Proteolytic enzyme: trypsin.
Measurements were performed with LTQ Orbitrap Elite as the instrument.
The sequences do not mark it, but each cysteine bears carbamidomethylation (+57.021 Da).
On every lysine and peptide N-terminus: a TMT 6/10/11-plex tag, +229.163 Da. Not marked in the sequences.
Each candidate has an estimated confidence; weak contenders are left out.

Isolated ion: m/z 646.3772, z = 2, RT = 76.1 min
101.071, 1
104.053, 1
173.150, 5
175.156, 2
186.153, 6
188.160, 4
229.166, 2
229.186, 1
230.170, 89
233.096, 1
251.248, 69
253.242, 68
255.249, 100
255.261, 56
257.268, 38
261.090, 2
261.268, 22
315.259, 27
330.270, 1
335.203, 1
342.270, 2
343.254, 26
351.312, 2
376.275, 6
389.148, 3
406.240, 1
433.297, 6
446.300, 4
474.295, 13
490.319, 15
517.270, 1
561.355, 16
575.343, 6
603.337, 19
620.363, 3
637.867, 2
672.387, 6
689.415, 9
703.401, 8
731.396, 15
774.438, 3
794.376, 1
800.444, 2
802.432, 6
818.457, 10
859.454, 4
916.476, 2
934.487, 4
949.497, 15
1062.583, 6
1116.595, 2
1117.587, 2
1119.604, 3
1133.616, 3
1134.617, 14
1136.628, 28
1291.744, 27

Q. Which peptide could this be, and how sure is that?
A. IMEQAGGK, 99%

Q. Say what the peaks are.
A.
- y1 +K, 376.275
- y2 +G, 433.297
- y3 +G, 490.319
- y4 +A, 561.355
- y5 +Q, 689.415
- y6 +E, 818.457
- y7 +M, 949.497
- b1 +I, 343.254
- b2 +M, 474.295
- b3 +E, 603.337
- b4 +Q, 731.396
- b5 +A, 802.432
- b6 +G, 859.454
- b7 +G, 916.476
- y5-NH3, 672.387
- y6-H2O, 800.444
- a1, 315.259
- a2, 446.300
- a3, 575.343
- a4, 703.401
- a5, 774.438
- precursor-NH3++, 637.867
- precursor, 1291.744
- internal MEQ, 389.148
- immonium Q, 101.071
- immonium M, 104.053
- cleaved tag, 230.170

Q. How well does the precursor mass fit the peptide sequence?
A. Calculated m/z: 646.3759; error: +2.1 ppm.

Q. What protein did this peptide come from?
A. Fructose-1,6-bisphosphatase 1 (A0A3Q2C6C7), residues 311 to 318; it is shared, with other genes numbering 1.